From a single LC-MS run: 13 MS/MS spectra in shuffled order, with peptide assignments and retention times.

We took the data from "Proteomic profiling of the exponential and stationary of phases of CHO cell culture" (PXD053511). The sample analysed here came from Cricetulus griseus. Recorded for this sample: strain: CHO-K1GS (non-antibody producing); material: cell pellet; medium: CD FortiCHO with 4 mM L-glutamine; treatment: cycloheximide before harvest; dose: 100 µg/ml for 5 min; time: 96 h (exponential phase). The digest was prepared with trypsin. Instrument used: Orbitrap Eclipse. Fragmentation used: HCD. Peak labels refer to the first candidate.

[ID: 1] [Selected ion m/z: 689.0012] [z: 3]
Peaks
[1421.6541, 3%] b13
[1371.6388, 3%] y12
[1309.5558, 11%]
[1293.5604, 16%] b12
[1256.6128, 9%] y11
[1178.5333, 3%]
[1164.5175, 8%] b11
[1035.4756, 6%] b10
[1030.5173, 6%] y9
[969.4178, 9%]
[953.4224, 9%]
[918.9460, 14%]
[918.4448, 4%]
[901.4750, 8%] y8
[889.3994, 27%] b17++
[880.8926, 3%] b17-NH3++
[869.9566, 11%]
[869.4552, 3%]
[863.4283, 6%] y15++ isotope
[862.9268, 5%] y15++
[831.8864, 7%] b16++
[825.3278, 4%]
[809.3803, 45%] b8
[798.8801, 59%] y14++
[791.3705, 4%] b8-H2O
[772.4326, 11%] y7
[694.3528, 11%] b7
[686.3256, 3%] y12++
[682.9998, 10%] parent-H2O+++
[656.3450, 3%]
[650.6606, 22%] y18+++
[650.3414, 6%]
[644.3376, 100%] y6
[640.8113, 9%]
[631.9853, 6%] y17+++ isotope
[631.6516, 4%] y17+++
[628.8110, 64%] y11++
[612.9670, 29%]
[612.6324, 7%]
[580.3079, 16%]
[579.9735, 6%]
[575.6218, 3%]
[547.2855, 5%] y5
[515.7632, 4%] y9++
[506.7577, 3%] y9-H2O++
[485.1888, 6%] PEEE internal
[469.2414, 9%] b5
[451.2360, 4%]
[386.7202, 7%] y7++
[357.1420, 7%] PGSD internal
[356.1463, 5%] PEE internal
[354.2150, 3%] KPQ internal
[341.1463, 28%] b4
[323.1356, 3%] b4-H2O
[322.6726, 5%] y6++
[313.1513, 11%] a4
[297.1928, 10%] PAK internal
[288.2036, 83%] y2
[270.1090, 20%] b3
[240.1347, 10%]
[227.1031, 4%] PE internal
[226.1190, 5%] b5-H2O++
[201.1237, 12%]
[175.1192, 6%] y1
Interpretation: DGPAKPQDPEEEKPGSDLR (confidence 0.99)
RT (min): 26.7

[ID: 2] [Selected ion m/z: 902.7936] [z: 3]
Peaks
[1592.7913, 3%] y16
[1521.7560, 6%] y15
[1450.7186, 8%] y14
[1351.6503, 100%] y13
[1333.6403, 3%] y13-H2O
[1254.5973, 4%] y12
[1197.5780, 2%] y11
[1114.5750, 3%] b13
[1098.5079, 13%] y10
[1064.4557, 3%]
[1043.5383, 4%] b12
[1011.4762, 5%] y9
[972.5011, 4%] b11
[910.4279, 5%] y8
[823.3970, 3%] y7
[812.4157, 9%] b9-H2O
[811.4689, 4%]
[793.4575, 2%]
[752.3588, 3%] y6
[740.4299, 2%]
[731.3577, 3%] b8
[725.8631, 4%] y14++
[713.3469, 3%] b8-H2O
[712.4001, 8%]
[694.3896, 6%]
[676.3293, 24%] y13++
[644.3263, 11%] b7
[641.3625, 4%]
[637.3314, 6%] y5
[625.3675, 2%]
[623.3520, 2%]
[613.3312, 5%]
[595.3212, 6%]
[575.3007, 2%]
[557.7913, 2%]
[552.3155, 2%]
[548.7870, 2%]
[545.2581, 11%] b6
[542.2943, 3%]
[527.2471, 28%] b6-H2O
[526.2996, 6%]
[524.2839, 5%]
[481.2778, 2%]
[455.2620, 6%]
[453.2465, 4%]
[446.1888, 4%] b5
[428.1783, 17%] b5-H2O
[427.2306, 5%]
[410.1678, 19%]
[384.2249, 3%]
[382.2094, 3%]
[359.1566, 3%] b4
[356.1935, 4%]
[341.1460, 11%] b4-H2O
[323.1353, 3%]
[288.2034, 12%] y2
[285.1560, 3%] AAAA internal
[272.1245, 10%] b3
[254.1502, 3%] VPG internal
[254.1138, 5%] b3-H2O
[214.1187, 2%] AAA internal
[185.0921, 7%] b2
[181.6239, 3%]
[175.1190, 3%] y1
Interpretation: (ac)-AASSSVVSVAAAAAAVPGVSTSADFSDLR (confidence 0.99)
RT (min): 115.6

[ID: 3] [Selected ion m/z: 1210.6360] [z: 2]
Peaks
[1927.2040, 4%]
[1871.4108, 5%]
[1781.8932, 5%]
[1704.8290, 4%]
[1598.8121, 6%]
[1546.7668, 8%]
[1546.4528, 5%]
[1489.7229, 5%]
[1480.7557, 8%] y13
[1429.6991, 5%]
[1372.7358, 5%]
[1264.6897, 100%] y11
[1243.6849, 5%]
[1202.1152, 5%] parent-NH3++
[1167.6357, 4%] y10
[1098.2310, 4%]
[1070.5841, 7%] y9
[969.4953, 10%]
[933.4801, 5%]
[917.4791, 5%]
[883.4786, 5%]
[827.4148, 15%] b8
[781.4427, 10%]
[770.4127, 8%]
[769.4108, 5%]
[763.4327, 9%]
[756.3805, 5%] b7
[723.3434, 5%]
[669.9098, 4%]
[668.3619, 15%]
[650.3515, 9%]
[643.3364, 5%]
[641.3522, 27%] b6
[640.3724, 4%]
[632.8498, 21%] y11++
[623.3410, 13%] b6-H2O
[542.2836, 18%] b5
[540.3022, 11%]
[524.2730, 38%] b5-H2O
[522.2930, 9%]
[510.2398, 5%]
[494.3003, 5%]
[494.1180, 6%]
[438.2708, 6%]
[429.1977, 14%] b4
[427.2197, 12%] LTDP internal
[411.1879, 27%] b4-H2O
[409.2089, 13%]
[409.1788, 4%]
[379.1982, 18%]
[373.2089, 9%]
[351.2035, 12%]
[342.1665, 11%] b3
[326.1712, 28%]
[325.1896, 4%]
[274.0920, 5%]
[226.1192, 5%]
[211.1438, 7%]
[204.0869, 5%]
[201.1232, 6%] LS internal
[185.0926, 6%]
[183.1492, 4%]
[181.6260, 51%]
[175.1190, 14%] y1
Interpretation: (ac)-ADLSLVDALTDPPPEIEGEIKR (confidence 0.99)
RT (min): 112.3

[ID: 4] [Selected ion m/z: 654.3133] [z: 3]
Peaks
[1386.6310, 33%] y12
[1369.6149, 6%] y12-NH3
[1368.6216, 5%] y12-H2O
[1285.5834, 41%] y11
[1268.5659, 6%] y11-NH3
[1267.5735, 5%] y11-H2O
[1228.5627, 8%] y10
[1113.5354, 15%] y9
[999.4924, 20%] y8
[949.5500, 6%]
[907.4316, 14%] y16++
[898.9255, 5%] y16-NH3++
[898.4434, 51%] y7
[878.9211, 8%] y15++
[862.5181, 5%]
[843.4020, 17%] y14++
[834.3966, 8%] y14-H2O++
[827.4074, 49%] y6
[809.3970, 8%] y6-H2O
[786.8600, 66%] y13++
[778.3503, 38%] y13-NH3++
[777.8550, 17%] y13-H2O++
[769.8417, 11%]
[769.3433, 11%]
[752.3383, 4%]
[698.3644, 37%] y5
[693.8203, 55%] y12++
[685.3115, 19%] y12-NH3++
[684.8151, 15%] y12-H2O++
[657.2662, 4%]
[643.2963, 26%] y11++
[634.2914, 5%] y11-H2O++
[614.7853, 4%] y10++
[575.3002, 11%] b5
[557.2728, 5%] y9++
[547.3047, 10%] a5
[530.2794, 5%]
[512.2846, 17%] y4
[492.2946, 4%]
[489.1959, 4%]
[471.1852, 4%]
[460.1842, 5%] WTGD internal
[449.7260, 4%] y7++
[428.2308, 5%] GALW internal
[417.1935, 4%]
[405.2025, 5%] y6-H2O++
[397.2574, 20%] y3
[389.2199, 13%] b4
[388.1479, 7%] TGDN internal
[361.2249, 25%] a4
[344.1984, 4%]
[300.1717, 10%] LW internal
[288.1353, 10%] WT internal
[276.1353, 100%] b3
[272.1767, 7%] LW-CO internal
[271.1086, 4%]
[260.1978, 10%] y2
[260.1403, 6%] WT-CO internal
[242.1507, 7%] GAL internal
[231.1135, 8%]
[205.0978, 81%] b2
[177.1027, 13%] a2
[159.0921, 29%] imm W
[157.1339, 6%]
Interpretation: FGALWTGDNTAEWDHLK (confidence 0.99)
RT (min): 78.1

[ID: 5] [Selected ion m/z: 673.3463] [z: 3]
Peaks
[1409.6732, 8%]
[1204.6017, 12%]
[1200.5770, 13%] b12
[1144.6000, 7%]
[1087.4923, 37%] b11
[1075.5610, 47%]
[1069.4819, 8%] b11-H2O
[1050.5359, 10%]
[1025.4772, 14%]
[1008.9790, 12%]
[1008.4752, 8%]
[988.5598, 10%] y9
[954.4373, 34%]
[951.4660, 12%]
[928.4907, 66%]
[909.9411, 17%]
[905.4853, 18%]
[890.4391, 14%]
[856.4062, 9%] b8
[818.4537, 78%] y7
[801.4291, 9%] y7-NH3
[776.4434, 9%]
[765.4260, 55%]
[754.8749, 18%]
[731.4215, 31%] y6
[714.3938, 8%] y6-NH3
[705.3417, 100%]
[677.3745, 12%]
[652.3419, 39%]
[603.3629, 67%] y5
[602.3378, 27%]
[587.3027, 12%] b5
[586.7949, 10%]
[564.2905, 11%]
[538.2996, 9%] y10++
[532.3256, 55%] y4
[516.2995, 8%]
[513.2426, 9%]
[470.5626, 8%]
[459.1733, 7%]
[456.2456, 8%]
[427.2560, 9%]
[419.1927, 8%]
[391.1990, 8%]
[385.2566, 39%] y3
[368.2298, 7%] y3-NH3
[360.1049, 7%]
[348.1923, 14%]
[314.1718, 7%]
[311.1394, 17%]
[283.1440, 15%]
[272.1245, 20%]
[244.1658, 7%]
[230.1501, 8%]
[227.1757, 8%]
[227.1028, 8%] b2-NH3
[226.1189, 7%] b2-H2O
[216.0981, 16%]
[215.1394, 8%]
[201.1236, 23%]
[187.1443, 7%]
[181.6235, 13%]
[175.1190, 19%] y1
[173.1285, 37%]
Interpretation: DKTLEGPDSSGISQAFPLR (confidence 0.99)
Further peaks fit a co-eluting peptide: VGGNIEVLGFNAR [z=2] - 564.2905 = y5, 677.3745 = y6, 776.4434 = y7, 905.4853 = y8
RT (min): 69.7

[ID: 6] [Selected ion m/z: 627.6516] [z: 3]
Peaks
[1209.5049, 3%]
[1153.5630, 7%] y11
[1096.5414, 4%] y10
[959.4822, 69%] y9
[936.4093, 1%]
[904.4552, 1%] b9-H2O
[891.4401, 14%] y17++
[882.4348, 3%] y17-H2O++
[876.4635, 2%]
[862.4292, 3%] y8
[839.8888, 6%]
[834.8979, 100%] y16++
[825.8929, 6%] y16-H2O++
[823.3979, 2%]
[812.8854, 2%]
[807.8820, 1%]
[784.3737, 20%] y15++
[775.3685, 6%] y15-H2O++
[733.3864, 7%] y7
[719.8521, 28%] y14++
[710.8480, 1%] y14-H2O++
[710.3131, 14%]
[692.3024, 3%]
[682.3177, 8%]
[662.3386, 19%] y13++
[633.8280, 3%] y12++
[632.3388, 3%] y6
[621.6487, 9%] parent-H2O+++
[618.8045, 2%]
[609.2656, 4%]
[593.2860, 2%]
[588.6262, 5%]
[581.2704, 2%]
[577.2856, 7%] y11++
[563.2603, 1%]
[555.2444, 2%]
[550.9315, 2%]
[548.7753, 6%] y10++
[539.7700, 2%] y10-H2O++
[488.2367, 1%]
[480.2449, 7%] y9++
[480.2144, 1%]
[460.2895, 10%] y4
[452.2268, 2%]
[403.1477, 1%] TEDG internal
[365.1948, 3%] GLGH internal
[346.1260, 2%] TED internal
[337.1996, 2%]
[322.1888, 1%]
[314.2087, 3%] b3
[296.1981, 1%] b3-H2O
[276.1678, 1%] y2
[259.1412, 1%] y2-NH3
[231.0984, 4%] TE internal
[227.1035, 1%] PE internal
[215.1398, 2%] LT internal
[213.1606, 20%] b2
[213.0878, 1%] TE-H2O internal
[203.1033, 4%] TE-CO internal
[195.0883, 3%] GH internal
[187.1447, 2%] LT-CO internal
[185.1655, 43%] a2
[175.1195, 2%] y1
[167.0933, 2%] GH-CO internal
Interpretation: VLTEDGLGHPETGDAITR (confidence 0.99)
RT (min): 46.2

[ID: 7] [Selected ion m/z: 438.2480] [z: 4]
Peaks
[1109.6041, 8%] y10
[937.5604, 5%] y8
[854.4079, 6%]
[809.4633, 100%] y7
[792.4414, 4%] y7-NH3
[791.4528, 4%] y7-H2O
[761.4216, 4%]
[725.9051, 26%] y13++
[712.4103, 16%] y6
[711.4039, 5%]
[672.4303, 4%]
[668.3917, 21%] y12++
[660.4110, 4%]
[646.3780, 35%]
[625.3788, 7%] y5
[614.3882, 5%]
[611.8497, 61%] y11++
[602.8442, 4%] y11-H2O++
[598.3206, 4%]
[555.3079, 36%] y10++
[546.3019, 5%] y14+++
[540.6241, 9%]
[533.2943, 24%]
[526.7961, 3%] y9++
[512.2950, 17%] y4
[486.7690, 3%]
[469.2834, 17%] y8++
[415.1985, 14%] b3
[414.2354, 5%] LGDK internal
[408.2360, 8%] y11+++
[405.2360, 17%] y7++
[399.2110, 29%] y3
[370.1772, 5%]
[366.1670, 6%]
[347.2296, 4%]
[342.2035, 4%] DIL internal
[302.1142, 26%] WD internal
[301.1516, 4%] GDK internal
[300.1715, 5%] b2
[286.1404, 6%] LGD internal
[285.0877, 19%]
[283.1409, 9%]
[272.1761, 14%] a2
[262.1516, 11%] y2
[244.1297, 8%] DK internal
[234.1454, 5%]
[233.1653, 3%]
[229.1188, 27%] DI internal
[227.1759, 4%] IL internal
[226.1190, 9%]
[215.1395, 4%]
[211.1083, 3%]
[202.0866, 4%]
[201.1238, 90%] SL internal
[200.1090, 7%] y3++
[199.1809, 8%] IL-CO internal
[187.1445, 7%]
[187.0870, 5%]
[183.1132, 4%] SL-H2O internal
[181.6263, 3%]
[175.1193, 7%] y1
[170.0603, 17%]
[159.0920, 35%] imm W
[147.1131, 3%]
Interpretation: IWDILGDKPSLIHSR (confidence 0.99)
RT (min): 68.5

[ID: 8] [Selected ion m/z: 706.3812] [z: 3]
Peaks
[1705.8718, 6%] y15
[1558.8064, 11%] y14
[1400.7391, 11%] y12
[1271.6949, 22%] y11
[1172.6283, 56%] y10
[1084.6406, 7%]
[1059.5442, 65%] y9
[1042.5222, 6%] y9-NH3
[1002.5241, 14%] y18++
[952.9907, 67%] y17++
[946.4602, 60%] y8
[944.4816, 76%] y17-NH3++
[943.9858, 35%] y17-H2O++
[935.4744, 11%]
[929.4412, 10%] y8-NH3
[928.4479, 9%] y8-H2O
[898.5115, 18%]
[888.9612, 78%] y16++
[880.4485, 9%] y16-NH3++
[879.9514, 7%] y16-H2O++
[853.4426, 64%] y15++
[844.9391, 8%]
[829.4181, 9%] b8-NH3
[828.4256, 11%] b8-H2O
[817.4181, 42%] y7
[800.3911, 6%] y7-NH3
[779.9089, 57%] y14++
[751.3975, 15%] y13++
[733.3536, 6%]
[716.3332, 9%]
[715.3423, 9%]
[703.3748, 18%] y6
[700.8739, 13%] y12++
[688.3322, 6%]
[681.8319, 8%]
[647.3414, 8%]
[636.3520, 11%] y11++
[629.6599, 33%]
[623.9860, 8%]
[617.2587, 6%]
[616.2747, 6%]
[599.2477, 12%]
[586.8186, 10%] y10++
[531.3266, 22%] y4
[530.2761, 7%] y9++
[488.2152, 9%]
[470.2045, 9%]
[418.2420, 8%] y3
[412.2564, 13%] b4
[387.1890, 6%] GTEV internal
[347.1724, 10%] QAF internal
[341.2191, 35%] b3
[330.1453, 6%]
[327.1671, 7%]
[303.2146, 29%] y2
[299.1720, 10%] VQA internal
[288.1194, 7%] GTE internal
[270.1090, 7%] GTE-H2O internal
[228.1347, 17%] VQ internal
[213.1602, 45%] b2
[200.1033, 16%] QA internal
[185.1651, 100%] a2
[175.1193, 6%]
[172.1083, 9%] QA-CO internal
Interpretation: IVQAFGTEVLLENGDIDRK (confidence 0.99)
RT (min): 74.0

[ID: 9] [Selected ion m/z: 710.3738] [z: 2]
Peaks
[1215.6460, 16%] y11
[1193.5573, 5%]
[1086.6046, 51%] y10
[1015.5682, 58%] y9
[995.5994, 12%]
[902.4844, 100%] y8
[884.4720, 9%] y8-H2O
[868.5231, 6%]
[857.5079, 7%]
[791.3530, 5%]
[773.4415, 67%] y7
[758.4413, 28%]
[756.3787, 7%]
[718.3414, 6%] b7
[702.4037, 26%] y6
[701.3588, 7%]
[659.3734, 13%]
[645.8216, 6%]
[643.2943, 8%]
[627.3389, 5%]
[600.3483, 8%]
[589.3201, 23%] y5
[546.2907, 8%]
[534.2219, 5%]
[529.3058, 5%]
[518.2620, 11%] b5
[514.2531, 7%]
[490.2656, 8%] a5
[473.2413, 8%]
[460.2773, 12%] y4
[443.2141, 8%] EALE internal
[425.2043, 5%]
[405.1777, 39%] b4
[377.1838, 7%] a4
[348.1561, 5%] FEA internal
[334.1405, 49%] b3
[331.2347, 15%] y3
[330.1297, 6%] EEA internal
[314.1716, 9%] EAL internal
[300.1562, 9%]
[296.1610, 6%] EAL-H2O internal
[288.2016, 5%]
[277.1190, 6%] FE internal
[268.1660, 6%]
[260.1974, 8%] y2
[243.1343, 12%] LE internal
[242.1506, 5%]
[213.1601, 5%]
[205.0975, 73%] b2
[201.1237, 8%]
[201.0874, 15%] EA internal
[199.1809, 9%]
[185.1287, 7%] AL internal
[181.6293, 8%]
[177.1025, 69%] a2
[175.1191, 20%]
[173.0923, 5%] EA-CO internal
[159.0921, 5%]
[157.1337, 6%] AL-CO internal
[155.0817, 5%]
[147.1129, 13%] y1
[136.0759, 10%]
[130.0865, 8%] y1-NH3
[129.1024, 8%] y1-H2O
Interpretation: GFEALEALEEAIK (confidence 0.99)
Further peaks fit a co-eluting peptide: LGELVLGPYDNTVVLEELR [z=3] - 175.1191 = y1, 288.2016 = y2, 300.1562 = b3, 546.2907 = y4, 659.3734 = y5, 758.4413 = y6, 857.5079 = y7
RT (min): 107.2

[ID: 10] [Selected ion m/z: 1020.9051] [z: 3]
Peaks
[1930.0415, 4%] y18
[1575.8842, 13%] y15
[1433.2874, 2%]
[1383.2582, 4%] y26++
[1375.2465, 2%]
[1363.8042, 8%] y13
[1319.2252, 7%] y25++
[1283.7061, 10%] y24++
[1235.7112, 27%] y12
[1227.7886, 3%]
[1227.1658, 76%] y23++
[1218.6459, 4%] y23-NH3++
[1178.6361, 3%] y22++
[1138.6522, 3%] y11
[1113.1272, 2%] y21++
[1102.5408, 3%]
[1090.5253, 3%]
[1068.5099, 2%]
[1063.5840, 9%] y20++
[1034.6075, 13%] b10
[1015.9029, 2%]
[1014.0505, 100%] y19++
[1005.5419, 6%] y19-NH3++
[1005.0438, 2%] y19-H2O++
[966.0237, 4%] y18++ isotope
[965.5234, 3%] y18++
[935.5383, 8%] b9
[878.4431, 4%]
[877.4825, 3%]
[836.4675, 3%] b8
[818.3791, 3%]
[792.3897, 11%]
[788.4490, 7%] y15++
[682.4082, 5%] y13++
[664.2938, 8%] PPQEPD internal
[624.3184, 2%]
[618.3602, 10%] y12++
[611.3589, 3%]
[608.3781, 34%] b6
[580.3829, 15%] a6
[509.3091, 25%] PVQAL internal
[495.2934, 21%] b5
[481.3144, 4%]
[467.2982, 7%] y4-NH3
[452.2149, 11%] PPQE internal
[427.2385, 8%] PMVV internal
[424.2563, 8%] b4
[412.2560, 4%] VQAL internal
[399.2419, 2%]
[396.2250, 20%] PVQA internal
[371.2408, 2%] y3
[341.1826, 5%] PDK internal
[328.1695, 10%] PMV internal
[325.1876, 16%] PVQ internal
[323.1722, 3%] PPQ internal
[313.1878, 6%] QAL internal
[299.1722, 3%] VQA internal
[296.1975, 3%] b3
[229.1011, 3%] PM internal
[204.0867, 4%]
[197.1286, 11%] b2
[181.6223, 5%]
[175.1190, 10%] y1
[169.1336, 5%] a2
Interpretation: VPVQALPMVVPPQEPDKPPANVATTLPVR (confidence 0.99)
RT (min): 84.1

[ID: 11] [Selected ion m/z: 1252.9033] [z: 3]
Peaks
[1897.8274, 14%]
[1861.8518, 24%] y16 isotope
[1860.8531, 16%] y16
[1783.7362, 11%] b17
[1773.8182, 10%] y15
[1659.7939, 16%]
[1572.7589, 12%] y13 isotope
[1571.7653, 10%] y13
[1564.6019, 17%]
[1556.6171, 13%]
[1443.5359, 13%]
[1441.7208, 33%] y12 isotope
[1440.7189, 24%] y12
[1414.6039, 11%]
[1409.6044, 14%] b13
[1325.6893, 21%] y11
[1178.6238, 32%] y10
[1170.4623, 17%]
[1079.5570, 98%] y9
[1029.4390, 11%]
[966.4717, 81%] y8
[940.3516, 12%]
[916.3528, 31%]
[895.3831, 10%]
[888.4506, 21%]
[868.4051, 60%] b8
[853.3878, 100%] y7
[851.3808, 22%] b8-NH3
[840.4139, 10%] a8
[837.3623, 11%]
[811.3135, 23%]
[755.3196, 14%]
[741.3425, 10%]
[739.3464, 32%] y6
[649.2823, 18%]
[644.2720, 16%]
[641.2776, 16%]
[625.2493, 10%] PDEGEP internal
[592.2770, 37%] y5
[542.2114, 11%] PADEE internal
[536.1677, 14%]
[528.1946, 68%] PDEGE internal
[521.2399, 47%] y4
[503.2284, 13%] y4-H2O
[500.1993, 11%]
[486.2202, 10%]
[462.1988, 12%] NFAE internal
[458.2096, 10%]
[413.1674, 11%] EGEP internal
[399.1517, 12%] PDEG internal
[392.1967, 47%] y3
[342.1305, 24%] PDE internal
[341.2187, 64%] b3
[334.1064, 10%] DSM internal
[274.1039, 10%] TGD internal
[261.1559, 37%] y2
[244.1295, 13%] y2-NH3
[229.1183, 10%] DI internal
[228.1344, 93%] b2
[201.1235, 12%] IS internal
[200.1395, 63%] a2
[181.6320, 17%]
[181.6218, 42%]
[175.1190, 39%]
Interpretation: NILPDEGEPADEETTGDISDSMDFVLLNFAEMNK (confidence 0.99)
RT (min): 123.0

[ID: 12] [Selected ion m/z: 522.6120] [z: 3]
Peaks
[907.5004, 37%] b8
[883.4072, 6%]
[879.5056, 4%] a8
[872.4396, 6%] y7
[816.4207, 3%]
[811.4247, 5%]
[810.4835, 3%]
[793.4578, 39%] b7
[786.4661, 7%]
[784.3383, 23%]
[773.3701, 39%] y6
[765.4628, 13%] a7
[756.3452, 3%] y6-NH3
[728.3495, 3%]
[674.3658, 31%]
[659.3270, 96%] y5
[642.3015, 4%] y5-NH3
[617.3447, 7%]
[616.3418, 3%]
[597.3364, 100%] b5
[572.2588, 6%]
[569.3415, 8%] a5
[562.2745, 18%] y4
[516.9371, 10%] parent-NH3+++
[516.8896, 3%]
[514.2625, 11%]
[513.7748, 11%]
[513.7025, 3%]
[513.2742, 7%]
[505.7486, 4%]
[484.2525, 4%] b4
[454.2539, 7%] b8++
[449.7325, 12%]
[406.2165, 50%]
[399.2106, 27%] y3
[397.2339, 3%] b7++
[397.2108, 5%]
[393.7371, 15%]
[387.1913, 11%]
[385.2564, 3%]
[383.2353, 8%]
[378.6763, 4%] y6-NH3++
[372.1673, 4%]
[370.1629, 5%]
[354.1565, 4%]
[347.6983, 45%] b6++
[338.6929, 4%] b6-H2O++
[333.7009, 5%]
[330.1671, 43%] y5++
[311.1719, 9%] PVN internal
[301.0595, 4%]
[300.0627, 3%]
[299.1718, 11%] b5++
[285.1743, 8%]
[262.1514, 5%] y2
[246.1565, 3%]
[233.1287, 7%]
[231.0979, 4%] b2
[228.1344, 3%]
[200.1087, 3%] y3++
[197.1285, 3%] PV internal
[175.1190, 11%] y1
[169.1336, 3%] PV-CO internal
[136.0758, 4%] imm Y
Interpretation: TERPLPVNPYHSR (confidence 0.99)
Further peaks fit a co-eluting peptide: FSHGTMPLR [z=2] - 372.1673 = b3, 385.2564 = y3, 617.3447 = y5, 674.3658 = y6, 811.4247 = y7
RT (min): 27.3

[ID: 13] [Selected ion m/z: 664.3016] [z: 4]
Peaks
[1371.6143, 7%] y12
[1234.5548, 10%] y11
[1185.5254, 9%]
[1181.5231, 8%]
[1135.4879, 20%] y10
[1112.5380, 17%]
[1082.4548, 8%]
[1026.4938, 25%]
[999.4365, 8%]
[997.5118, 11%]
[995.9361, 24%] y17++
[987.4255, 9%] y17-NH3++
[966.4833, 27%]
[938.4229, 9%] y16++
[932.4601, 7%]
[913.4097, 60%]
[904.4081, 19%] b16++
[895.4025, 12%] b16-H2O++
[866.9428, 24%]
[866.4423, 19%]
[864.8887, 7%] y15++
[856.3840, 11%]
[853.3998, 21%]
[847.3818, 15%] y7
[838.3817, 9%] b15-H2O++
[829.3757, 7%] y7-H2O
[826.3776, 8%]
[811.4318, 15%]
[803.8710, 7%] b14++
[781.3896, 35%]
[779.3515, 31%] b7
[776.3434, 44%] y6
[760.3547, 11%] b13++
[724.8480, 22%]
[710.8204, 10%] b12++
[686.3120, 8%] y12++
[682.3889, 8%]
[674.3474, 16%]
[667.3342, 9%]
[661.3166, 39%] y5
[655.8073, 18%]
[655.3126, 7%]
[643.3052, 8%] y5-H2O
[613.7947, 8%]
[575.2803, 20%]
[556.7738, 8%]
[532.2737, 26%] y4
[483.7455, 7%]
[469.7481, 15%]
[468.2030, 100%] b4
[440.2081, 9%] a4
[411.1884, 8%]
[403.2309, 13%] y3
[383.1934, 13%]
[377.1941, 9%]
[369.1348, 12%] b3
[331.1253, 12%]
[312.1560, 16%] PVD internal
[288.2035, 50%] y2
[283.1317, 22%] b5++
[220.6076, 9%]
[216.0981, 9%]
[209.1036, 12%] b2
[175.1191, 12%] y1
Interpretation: HAC(cam)VPVDFEEVHVSSNADEEDIR (confidence 0.99)
RT (min): 58.5